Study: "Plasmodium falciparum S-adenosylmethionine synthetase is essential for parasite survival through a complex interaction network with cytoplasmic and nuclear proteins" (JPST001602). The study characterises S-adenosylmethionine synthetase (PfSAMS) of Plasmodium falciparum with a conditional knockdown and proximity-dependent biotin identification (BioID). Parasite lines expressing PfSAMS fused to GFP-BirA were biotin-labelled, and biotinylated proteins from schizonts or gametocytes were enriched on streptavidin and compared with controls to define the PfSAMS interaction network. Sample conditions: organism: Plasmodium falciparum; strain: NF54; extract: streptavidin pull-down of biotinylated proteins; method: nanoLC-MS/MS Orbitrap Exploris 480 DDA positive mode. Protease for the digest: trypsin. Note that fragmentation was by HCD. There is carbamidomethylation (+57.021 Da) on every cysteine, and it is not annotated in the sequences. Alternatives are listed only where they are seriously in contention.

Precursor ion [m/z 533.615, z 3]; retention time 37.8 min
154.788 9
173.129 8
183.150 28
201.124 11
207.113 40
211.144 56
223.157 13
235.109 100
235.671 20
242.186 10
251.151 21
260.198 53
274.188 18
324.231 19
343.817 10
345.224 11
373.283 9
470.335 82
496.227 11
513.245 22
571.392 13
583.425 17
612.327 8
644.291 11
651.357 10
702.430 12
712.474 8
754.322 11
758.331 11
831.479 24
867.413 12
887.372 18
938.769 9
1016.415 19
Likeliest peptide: DFLHMNEEIPIIK
Confidence: 0.99
Molecular formula: C73H115N17O21S
Theoretical neutral mass: 1597.8174 Da
Share of listed intensity explained: 70%
Cleavages seen: 9 of 12
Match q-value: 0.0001
Interpreted peaks: 183.150 -> IP-28 internal, 211.144 -> IP internal, 223.157 -> LH-28 internal, 235.109 -> a2, 235.671 -> y4(2+), 242.186 -> y2-18, 251.151 -> LH internal, 260.198 -> y2, 324.231 -> IPI internal, 373.283 -> y3, 470.335 -> y4, 513.245 -> b4, 583.425 -> y5, 612.327 -> y10(2+), 644.291 -> b5, 758.331 -> b6, 887.372 -> b7, 1016.415 -> b8